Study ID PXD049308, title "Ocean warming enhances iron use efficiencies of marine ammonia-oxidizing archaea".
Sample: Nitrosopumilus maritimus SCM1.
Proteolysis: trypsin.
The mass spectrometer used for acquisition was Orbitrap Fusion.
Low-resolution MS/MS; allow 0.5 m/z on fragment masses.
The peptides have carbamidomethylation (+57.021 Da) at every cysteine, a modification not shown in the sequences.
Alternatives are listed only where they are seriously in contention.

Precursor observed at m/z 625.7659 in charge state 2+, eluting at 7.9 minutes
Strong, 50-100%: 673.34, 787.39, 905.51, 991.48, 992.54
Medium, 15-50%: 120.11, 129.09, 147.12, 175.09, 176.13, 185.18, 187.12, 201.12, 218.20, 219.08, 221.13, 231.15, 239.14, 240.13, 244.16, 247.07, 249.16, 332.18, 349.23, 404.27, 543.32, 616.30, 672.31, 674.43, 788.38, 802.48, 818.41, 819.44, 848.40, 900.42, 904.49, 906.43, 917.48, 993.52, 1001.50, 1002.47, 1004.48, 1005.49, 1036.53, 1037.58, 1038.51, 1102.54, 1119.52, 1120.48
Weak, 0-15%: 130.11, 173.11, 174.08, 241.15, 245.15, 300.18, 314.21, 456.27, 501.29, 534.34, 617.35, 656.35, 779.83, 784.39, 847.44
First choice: MDSDEPNISDK
ID confidence: 99%
Calculated monoisotopic mass: 1249.5132 Da
Precursor mass error: +3.2 ppm
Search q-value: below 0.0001
Source protein: Transcriptional regulator, ArsR family (Nmar_1359, A9A2L6)
Position in protein: 1-11
Protein's organism: Nitrosopumilus maritimus
Precursor neutral mass: 1249.517 Da
Residues whose order the peaks leave open: P6-I8, S9-D10
Interpreted peaks:
- y6, 673.34
- y9, 1004.48
- y10, 1119.52
- b2, 247.07
- y9 13C, 1005.49
- y3-NH3, 332.18
- a2, 219.08
- y1-H2O, 129.09
- y6 13C, 674.43
- y2-H2O, 244.16
- y3, 349.23
- y1, 147.12
- y10 13C, 1120.48
- y7, 802.48
- y8, 917.48
- y10-NH3, 1102.54
- y6-NH3, 656.35
- y7-H2O, 784.39